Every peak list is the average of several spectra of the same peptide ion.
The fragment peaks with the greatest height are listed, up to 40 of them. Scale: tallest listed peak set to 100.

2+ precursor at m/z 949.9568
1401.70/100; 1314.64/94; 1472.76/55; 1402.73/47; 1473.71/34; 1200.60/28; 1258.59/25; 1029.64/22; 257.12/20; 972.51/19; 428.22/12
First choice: AAAAAAASGGGGGGGGGGGGGIVGER (60%); alternatively other (40%)
Fragment assignments:
mz,ion
257.12,a4
972.51,y12
1029.64,y13
1200.60,y16
1314.64,y18
1401.70,y19
1402.73,y19 13C
1472.76,y20
1473.71,y20 13C

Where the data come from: Sample origin: Zea mays. Fragmentation by HCD. Low-resolution MS/MS; allow 0.5 m/z on fragment masses.